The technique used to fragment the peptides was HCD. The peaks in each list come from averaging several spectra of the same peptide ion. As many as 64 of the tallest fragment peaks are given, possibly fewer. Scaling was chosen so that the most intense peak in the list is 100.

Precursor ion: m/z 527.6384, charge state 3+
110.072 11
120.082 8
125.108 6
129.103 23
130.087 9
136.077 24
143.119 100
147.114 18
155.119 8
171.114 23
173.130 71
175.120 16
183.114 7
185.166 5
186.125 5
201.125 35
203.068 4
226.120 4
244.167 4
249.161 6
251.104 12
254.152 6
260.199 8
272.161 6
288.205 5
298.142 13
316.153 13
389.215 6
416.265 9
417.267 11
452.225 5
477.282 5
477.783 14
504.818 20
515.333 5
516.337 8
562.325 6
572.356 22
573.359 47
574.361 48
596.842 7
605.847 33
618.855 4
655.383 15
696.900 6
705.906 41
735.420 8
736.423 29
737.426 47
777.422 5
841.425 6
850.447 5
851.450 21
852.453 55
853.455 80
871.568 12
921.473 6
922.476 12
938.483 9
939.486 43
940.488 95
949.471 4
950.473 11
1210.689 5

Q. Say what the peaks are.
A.
147.114 y1+
260.199 y2+
871.568 y8+
504.818 y9++
1210.689 y11+
605.847 y11++
655.383 y12++
705.906 y13++
171.114 b2+
272.161 b3+
129.103 y1-H2O+
130.087 y1-NH3+
596.842 y11-H2O++
696.900 y13-H2O++
254.152 b3-H2O+
143.119 a2+
244.167 a3+
110.072 imm H

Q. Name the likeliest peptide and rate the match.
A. {"GITVSDHGAIKELIK": "very strong, 99%"}